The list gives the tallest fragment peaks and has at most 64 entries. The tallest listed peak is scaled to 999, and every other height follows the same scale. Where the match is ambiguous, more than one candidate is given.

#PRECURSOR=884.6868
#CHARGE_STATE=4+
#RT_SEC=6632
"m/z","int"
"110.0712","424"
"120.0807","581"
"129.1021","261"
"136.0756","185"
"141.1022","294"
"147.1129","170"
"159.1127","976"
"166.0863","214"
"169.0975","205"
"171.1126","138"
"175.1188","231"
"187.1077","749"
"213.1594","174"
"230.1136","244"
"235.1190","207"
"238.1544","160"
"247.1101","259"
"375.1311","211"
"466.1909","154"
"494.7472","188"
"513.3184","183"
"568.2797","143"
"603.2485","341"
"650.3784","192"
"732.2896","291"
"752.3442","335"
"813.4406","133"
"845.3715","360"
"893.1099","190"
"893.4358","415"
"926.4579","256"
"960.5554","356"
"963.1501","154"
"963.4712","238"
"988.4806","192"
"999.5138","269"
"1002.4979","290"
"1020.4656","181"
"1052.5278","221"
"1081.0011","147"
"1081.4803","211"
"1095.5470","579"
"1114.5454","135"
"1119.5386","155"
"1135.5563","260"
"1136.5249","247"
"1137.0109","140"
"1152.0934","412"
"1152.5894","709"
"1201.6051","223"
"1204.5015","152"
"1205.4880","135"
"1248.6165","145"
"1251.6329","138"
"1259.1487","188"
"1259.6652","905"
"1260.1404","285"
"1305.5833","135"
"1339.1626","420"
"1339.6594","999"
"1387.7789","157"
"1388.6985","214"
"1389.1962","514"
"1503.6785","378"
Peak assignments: imm(H) 110.0712 | imm(Y) 136.0756 | a2 159.1127 | b2-H2O 169.0975 | y1 175.1188 | b2 187.1077 | y5 513.3184 | y6 650.3784 | y7 813.4406 | y23^3 893.1099 | y8 999.5138 | y17^2 1002.4979 | y19^2 1095.5470 | y9 1114.5454 | y20^2 1152.0934 | y20^2+i 1152.5894 | y21^2 1201.6051 | y22^2 1259.1487 | y23^2 1339.1626 | y23^2+i 1339.6594 | y24^2 1388.6985 | y24^2+i 1389.1962
Best match: SVLGSSTQVC(+57.02)DVISVGERPLAEHDWYHGAIPR
Probability correct: 90%
Alternatives: none found
Modified residues: carbamidomethylation on C10
Formula: C154H239N45O49S
Precursor mass error: -3.8 ppm
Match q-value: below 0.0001
From protein: Tyrosine-protein kinase Fer (Fer, P70451)
Location: 437-468
Observed mass: 3534.718 Da

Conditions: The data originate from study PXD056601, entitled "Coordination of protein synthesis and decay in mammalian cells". Origin (species): Mus musculus. FASP digestion (TCEP reduction, iodoacetamide alkylation, trypsin/LysC), C18 StageTip desalting; nanoLC on 50 cm C18 column, 150 min gradient, Orbitrap Exploris 480, data-dependent HCD acquisition, label-free quantification. Proteolysis: trypsin. Precursors were fragmented using HCD; instrument: Orbitrap Exploris 480.